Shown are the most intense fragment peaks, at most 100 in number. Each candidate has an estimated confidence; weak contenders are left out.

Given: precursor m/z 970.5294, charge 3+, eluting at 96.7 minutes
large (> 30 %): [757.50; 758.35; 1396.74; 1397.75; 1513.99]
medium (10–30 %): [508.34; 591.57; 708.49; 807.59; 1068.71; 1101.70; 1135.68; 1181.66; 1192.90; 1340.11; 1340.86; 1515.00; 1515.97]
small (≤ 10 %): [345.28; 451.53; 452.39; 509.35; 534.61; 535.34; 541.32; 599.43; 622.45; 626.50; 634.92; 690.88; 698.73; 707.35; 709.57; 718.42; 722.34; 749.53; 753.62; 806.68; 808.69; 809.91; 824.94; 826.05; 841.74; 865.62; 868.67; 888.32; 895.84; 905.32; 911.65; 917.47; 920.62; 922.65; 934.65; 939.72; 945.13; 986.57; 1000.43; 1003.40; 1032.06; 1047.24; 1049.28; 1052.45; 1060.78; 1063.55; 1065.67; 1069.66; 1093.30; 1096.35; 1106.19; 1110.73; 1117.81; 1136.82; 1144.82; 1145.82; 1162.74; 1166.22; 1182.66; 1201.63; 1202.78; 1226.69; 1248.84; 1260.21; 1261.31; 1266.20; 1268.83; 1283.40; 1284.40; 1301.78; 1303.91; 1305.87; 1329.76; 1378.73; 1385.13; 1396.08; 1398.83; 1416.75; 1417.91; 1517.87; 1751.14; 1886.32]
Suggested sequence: (itraq8)-FFGPDAEISQPPALSQLVSLYLGR
Certainty: very strong, 99%
Elemental formula: C128[13C]7H209N32[15N]O38
Precursor mass error: +0.8 ppm
Cleavages seen: 15 of 23
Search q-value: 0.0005
Residues whose order the peaks leave open: G3-P4, D5-E7, P11-A13, S15-Q16, S19-L20, G23-R24
Annotation: 345.28 = y3 | 452.39 = b1 | 508.34 = y4 | 509.35 = y4+i | 591.57 = b8²⁺ | 599.43 = b2 | 708.49 = y6 | 709.57 = y6+i | 753.62 = b4 | 757.50 = y14²⁺ | 807.59 = y7 | 808.69 = y7+i | 888.32 = b14²⁺ | 920.62 = y8 | 1052.45 = b17²⁺ | 1068.71 = b7 | 1069.66 = b7+i | 1101.70 = b18²⁺ | 1135.68 = y10 | 1136.82 = y10+i | 1181.66 = b8 | 1182.66 = b8+i | 1192.90 = b20-H2O²⁺ | 1248.84 = y11 | 1268.83 = b9 | 1283.40 = b21²⁺ | 1301.78 = y12-H2O | 1340.11 = b22²⁺ | 1378.73 = b10-H2O | 1396.74 = b10 | 1397.75 = b10+i | 1513.99 = y14 | 1515.00 = y14+i

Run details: organism=Rattus rattus. Sample details: material: INS-1E insulinoma cells; strain: INS-1E. The sample was digested using trypsin. Mass spectrometer LTQ Orbitrap Velos, fragmentation CID. The fragment scans are low resolution (about ±0.5 m/z).